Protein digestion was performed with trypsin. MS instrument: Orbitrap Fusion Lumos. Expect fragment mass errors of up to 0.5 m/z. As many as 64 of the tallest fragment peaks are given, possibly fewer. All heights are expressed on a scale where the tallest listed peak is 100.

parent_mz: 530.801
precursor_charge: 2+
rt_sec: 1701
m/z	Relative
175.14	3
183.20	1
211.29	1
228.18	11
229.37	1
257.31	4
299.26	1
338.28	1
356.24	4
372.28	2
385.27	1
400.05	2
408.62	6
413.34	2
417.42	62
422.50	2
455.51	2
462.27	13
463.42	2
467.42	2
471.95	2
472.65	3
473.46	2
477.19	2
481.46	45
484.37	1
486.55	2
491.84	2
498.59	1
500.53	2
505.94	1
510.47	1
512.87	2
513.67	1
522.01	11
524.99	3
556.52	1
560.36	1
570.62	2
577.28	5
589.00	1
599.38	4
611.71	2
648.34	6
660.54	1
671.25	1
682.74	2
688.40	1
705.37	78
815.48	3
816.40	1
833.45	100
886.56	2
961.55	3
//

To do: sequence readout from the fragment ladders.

Precursor record: m/z 530.801 | charge 2+ | neutral mass 1059.587 Da.

y-ion series, C-terminus onward, starting at 19.018 (water plus a proton):
y1 175.14: +156.12 = R
y? 462.27: +287.13 = possibly M + R, or T + W (order not shown)
y? 577.28: +115.01 = D
y? 648.34: +71.06 = A
y? 705.37: +57.03 = G
y? 833.45: +128.08 = K/Q
y? 961.55: +128.10 = K/Q
Whole peptide (MH+) minus the last y ion: 99.04 = V

b ions read from the N-terminal end; the starting point is a proton (1.007):
b2 228.18: +227.17 = possibly A + R, or K/Q + V, or L/I + N (order not shown)
b3 356.24: +128.06 = K/Q
b4 413.34: +57.10 = G
b? 599.38: +186.04 = possibly W, or A + D, or E + G, or S + V (order not shown)

These steps get as far as V(K/Q)(K/Q)GAD[287.13 Da]R, leaving the gaps open.

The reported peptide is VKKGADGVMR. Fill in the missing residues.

GVM accounts for the 287.13 gap (calc. 287.130).
The whole peptide comes to 1059.586 Da, against 1059.587 measured.

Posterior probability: 99%
Annotation:
* 175.14 = y1
* 462.27 = y4
* 577.28 = y5
* 648.34 = y6
* 705.37 = y7
* 833.45 = y8
* 417.42 = y8^2
* 961.55 = y9
* 481.46 = y9^2
* 228.18 = b2
* 356.24 = b3
* 413.34 = b4
* 599.38 = b6
* 815.48 = y8-H2O
* 467.42 = b5-NH3
* 522.01 = p-H2O^2
* 463.42 = y4 M+1